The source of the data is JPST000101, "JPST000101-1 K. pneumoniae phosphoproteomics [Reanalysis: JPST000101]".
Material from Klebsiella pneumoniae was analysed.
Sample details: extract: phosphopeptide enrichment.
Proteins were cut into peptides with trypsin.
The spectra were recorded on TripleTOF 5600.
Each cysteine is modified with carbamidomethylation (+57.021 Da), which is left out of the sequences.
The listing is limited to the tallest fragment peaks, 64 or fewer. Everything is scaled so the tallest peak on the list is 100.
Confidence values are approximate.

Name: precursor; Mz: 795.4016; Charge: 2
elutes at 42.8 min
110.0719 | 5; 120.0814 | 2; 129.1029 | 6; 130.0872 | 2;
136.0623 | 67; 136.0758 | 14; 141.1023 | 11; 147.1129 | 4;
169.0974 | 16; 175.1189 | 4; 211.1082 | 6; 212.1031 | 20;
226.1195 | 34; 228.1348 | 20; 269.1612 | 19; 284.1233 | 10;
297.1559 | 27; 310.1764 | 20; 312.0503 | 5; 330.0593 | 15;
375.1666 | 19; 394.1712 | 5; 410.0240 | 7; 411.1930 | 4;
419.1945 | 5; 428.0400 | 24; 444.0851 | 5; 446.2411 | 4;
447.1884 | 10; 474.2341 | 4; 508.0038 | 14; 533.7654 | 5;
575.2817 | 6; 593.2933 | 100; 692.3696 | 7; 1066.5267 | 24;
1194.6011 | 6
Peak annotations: 147.11 [y1 +K], 310.18 [y2 +Y], 593.29 [y5 +PGE], 692.37 [y6 +V], 1066.53 [y9 +PNY], 533.77 [y9²⁺], 228.13 [b2 +IN], 129.10 [y1-H2O], 130.09 [y1-NH3], 575.28 [y5-H2O], 211.11 [b2-NH3], 226.12 [PAG internal], 284.12 [PGE internal], 297.16 [PAGA internal], 375.17 [PNY internal], 447.19 [PGEY internal], 474.23 [PNYV internal], 136.08 [imm Y]
Matches:
1) INPAGAPNYVPGEYK - very strong, 99%
Chemical formula: C73H108N18O22 | Monoisotopic mass: 1588.7886 Da | Precursor mass error: +0.1 ppm | Bonds covered: 6 of 14 | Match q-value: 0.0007 | From protein: Trigger factor (tig, A6T5H9) | Position in protein: 84-98 | Observed mass: 1588.789 Da | Order not shown by the fragments: I1-N2, P3-A6, P7-Y9, P11-E13